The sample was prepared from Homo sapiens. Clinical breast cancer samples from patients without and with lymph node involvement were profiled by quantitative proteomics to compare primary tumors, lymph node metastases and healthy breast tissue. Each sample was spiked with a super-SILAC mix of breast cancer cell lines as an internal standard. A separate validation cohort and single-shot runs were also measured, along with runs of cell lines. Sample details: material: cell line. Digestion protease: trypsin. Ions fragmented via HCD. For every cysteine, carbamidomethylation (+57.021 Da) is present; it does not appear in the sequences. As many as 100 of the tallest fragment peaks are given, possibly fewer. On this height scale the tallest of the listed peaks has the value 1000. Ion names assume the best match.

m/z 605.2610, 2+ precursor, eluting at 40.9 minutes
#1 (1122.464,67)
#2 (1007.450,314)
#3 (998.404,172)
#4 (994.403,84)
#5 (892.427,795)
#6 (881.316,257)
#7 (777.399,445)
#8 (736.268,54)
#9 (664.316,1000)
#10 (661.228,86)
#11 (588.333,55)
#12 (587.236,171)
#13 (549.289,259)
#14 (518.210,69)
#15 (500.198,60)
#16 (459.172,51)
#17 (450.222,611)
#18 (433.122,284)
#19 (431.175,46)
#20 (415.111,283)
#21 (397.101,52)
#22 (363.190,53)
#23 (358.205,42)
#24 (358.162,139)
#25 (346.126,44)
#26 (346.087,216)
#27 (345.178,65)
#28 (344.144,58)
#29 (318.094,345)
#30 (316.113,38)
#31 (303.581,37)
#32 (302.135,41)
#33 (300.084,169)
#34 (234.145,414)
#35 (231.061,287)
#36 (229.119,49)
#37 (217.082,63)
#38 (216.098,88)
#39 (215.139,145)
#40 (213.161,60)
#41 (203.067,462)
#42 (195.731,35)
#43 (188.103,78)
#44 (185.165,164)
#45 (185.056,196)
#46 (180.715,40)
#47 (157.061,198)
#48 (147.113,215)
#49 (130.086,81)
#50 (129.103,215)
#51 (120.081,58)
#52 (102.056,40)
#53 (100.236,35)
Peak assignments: y1+ at 147.113; y2+ at 234.145; y3+ at 363.190; y4+ at 450.222; y5+ at 549.289; y6+ at 664.316; y7+ at 777.399; y8+ at 892.427; y9+ at 1007.450; b2+ at 203.067; b3+ at 318.094; b4+ at 433.122; b6+ at 661.228; y1-H2O+ at 129.103; y1-NH3+ at 130.086; y3-H2O+ at 345.178; b2-H2O+ at 185.056; b3-H2O+ at 300.084; b4-H2O+ at 415.111; int SE at 217.082; int DL at 229.119; int N(deam)D at 231.061; int DVS at 302.135; int DDL at 344.144; int N(deam)DD at 346.087; int DVSE at 431.175; int N(deam)DDL at 459.172; E immonium at 102.056
Suggested sequence: SN(deam)DDLDVSESK [99%]
Theoretical neutral mass: 1208.5045 Da | Precursor mass error: +2.5 ppm | Intensity explained: 76% | Bonds covered: 9 of 10 | Protein: NAD-dependent protein deacetylase sirtuin-1 (SIRT1, Q96EB6) | Neutral mass: 1208.507 Da